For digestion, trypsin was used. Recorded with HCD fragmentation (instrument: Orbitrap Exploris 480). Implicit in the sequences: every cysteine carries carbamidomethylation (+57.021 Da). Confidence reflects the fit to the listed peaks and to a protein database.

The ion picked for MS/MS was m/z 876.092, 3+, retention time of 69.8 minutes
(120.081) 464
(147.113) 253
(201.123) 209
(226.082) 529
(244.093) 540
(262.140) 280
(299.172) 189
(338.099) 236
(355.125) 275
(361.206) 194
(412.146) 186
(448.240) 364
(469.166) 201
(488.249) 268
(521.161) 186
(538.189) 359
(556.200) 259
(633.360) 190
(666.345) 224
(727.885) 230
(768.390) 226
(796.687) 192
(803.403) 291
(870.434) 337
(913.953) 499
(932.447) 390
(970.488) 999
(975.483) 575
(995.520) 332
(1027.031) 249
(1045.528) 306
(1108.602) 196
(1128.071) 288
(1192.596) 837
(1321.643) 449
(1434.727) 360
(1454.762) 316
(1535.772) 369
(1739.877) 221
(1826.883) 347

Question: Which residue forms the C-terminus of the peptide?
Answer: K, that is, lysine.

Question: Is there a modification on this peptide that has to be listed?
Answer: No, nothing to report.

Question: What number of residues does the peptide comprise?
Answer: Length: 24 residues.

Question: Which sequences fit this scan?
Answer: ENEGGSILSGFTLEFLEHAFSVDK [confident, 99%]

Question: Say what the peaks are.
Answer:
120.081  imm F
147.113  y1
201.123  internal-SI
226.082  b2-H2O
244.093  b2
262.140  y2
355.125  b3-H2O
361.206  y3
412.146  b4-H2O
448.240  y4
469.166  b5-H2O
556.200  b6-H2O
666.345  y6
768.390  y13++
803.403  y7
870.434  y15++
913.953  y16++
932.447  y8
970.488  y17++
1027.031  y18++
1045.528  y9
1192.596  y10
1321.643  y11
1434.727  y12
1535.772  y13
1739.877  y15
1826.883  y16